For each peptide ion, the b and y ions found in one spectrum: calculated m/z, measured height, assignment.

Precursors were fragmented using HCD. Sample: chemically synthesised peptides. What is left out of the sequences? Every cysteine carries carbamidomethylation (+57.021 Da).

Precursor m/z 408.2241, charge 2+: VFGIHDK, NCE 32
MZ=147.113, h=50, assignment=y1
MZ=247.144, h=90, assignment=b2
MZ=262.140, h=180, assignment=y2
MZ=285.156, h=20, assignment=y5++
MZ=304.166, h=50, assignment=b3
MZ=358.690, h=130, assignment=y6++
MZ=399.199, h=729, assignment=y3
MZ=512.283, h=90, assignment=y4
MZ=569.304, h=999, assignment=y5
MZ=716.373, h=759, assignment=y6

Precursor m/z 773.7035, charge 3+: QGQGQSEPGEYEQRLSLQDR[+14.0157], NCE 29
MZ=186.087, h=50, assignment=b2
MZ=189.135, h=60, assignment=y1
MZ=314.146, h=60, assignment=b3
MZ=371.167, h=60, assignment=b4
MZ=499.226, h=10, assignment=b5
MZ=515.294, h=50, assignment=y8++
MZ=579.815, h=20, assignment=y9++
MZ=661.347, h=80, assignment=y10++
MZ=715.301, h=10, assignment=b7
MZ=725.868, h=10, assignment=y11++
MZ=754.379, h=40, assignment=y12++
MZ=802.905, h=999, assignment=y13++
MZ=867.426, h=150, assignment=y14++
MZ=910.942, h=440, assignment=y15++
MZ=974.972, h=70, assignment=y16++
MZ=1003.482, h=280, assignment=y17++
MZ=1067.512, h=40, assignment=y18++
MZ=1096.022, h=40, assignment=y19++

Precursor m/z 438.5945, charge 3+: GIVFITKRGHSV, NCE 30
MZ=118.086, h=50, assignment=y1
MZ=171.113, h=210, assignment=b2
MZ=205.118, h=60, assignment=y2
MZ=270.181, h=40, assignment=b3
MZ=342.177, h=10, assignment=y3
MZ=392.725, h=100, assignment=y7++
MZ=449.267, h=290, assignment=y8++
MZ=522.801, h=969, assignment=y9++
MZ=555.300, h=50, assignment=y5
MZ=572.335, h=999, assignment=y10++
MZ=628.877, h=20, assignment=y11++
MZ=683.395, h=50, assignment=y6
MZ=784.442, h=260, assignment=y7
MZ=897.526, h=140, assignment=y8
MZ=1044.595, h=20, assignment=y9

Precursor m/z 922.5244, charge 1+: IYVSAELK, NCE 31
MZ=147.113, h=120, assignment=y1
MZ=260.197, h=390, assignment=y2
MZ=277.155, h=999, assignment=b2
MZ=376.223, h=270, assignment=b3
MZ=389.239, h=330, assignment=y3
MZ=460.277, h=350, assignment=y4
MZ=463.255, h=80, assignment=b4
MZ=534.292, h=160, assignment=b5
MZ=547.309, h=949, assignment=y5
MZ=646.377, h=410, assignment=y6
MZ=663.335, h=549, assignment=b6
MZ=776.419, h=70, assignment=b7
MZ=809.440, h=180, assignment=y7

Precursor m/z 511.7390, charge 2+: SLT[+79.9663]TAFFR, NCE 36
MZ=175.119, h=390, assignment=y1
MZ=201.123, h=330, assignment=b2
MZ=322.187, h=190, assignment=y2
MZ=382.137, h=50, assignment=b3
MZ=469.256, h=609, assignment=y3
MZ=540.293, h=999, assignment=y4
MZ=641.341, h=949, assignment=y5

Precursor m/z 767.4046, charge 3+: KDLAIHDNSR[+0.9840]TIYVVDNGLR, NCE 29
MZ=175.119, h=20, assignment=y1
MZ=244.129, h=50, assignment=b2
MZ=345.224, h=10, assignment=y3
MZ=357.213, h=30, assignment=b3
MZ=428.250, h=40, assignment=b4
MZ=454.235, h=20, assignment=b8++
MZ=459.267, h=240, assignment=y4
MZ=468.251, h=10, assignment=y8++
MZ=497.751, h=20, assignment=b9++
MZ=541.334, h=120, assignment=b5
MZ=574.294, h=260, assignment=y5
MZ=576.294, h=70, assignment=b10++
MZ=626.818, h=160, assignment=b11++
MZ=673.363, h=589, assignment=y6
MZ=678.393, h=70, assignment=b6
MZ=683.360, h=130, assignment=b12++
MZ=764.891, h=120, assignment=b13++
MZ=772.431, h=559, assignment=y7
MZ=793.420, h=80, assignment=b7
MZ=814.426, h=20, assignment=b14++
MZ=880.440, h=70, assignment=y15++
MZ=907.463, h=30, assignment=b8
MZ=935.495, h=999, assignment=y8
MZ=1048.579, h=210, assignment=y9
MZ=1149.626, h=290, assignment=y10
MZ=1365.712, h=20, assignment=b12

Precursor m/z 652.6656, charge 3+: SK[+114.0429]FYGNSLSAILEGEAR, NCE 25
MZ=175.119, h=30, assignment=y1
MZ=246.156, h=80, assignment=y2
MZ=330.177, h=70, assignment=b2
MZ=337.677, h=80, assignment=y6++
MZ=375.199, h=40, assignment=y3
MZ=394.219, h=30, assignment=y7++
MZ=406.190, h=10, assignment=b6++
MZ=429.738, h=10, assignment=y8++
MZ=432.220, h=500, assignment=y4
MZ=449.706, h=80, assignment=b7++
MZ=473.254, h=10, assignment=y9++
MZ=477.246, h=50, assignment=b3
MZ=506.248, h=30, assignment=b8++
MZ=549.764, h=80, assignment=b9++
MZ=561.263, h=699, assignment=y5
MZ=585.283, h=90, assignment=b10++
MZ=640.309, h=40, assignment=b4
MZ=641.825, h=70, assignment=b11++
MZ=674.347, h=999, assignment=y6
MZ=697.330, h=20, assignment=b5
MZ=698.367, h=30, assignment=b12++
MZ=762.888, h=10, assignment=b13++
MZ=787.431, h=340, assignment=y7
MZ=811.373, h=60, assignment=b6
MZ=858.468, h=200, assignment=y8
MZ=898.405, h=220, assignment=b7
MZ=945.500, h=480, assignment=y9
MZ=1011.489, h=90, assignment=b8
MZ=1058.584, h=10, assignment=y10
MZ=1098.521, h=40, assignment=b9
MZ=1169.559, h=270, assignment=b10
MZ=1282.643, h=110, assignment=b11
MZ=1395.727, h=10, assignment=b12

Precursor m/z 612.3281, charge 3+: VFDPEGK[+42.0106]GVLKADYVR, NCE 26
MZ=175.119, h=20, assignment=y1
MZ=247.144, h=130, assignment=b2
MZ=362.171, h=120, assignment=b3
MZ=437.251, h=40, assignment=y3
MZ=510.795, h=20, assignment=y9++
MZ=552.278, h=10, assignment=y4
MZ=623.315, h=30, assignment=y5
MZ=624.359, h=110, assignment=y11++
MZ=688.880, h=70, assignment=y12++
MZ=737.407, h=999, assignment=y13++
MZ=751.410, h=30, assignment=y6
MZ=794.920, h=669, assignment=y14++
MZ=864.494, h=30, assignment=y7
MZ=868.454, h=180, assignment=y15++
MZ=1020.584, h=50, assignment=y9
MZ=1247.711, h=10, assignment=y11

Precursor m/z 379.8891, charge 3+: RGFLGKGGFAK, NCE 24
MZ=147.113, h=340, assignment=y1
MZ=214.130, h=20, assignment=b2
MZ=218.150, h=110, assignment=y2
MZ=240.134, h=10, assignment=y5++
MZ=304.182, h=120, assignment=y6++
MZ=330.203, h=30, assignment=b6++
MZ=332.692, h=110, assignment=y7++
MZ=358.714, h=50, assignment=b7++
MZ=361.198, h=450, assignment=b3
MZ=365.218, h=50, assignment=y3
MZ=387.224, h=50, assignment=b8++
MZ=389.235, h=30, assignment=y8++
MZ=422.240, h=90, assignment=y4
MZ=460.759, h=130, assignment=b9++
MZ=474.282, h=509, assignment=b4
MZ=479.261, h=999, assignment=y5
MZ=491.279, h=20, assignment=y10++
MZ=496.277, h=210, assignment=b10++
MZ=531.304, h=889, assignment=b5
MZ=607.356, h=100, assignment=y6
MZ=659.399, h=140, assignment=b6
MZ=664.378, h=230, assignment=y7